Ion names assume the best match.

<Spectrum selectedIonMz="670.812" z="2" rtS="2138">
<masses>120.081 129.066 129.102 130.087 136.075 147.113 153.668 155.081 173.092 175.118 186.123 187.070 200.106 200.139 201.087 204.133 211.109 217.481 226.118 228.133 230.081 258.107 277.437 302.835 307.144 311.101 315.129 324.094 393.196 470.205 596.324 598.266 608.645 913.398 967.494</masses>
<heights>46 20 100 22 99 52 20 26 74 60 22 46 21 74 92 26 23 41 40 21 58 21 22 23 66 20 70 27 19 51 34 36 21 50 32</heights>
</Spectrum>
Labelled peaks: y1 +K at 147.113 | y2 +C(cam) at 307.144 | y3 +Y at 470.205 | y4 +Q at 598.266 | y7 +SVE at 913.398 | b2 +AE at 201.087 | b3 +N at 315.129 | y1-H2O at 129.102 | y1-NH3 at 130.087 | a2 at 173.092 | internal-NI-CO at 200.139 | internal-NI at 228.133 | internal-EQ at 258.107 | imm. Y at 136.075
Rank 1: AENISVEQYC(cam)K
Assignment confidence: very strong
Runners-up: none in contention
Modified residues: carbamidomethylation on C10; Elemental formula: C56H89N15O21S; Share of listed intensity explained: 56%; Protein match: Ribosomal RNA small subunit methyltransferase A (rsmA, B4F2I2); Protein positions: 249-259; Neutral mass: 1339.609 Da; Order not fixed by the main ion series: A1-E2, S5-E7

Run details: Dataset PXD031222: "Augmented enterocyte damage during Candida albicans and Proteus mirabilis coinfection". The study covers Candida albicans and Proteus mirabilis HI4320. Conditions of this sample: strain: HI4320; medium: KBM cell culture medium; treatment: none (unconditioned medium); time: 5 h. Proteolytic enzyme: trypsin. Spectrometer: Q Exactive HF.